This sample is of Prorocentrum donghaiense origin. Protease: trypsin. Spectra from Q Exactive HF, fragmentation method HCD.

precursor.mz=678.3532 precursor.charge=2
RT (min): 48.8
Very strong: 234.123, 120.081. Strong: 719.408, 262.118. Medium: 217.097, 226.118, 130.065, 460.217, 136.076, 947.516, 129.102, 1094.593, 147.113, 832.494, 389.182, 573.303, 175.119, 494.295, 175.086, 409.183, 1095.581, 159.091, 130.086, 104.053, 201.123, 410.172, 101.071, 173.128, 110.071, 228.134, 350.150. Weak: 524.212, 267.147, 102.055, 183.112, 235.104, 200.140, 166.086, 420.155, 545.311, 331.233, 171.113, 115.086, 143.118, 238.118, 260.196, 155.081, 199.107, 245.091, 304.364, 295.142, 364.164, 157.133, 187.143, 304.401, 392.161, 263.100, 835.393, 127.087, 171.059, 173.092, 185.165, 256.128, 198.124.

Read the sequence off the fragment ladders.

With a charge of 2+, the precursor at m/z 678.3532 amounts to 1354.692 Da as a neutral molecule.

y ladder, read from the C-terminal end, beginning with water plus a proton (19.018):
y1 147.113: +128.095 = K
y2 260.196: +113.083 = L/I
y3 331.233: +71.037 = A
y4 494.295: +163.062 = Y
y6 719.408: +225.113 = perhaps P + Q (order unknown)
y7 832.494: +113.086 = L/I
y8 947.516: +115.022 = D
y9 1094.593: +147.077 = F
Taking the last y ion from MH+ leaves 261.11 = perhaps F + N (order unknown)

b series, reading in from the N-terminus, initial value a proton (1.007):
b2 262.118: +261.111 = perhaps F + N (order unknown)
b3 409.183: +147.065 = F
b4 524.212: +115.029 = D

Result: [gap 261.111]FDL[gap 225.113]YALK, incomplete where a mass is shown. L stands for leucine or isoleucine, which have the same mass.

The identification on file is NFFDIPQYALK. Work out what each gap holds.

NF weighs 261.111, for the gap of 261.111.
PQ weighs 225.111, for the gap of 225.113.
Peptide mass: 1354.692 Da (calculated).

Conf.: 99%
Fragment ions:
147.113	y1
260.196	y2
331.233	y3
494.295	y4
719.408	y6
832.494	y7
947.516	y8
1094.593	y9
262.118	b2
409.183	b3
524.212	b4
129.102	y1-H2O
130.086	y1-NH3
245.091	b2-NH3
392.161	b3-NH3
234.123	a2
198.124	internal PQ-CO
226.118	internal PQ
263.100	internal FD
267.147	internal FF-CO
295.142	internal FF
389.182	internal PQY
410.172	internal FFD
460.217	internal PQYA
573.303	internal PQYAL
101.071	immonium Q
120.081	immonium F
136.076	immonium Y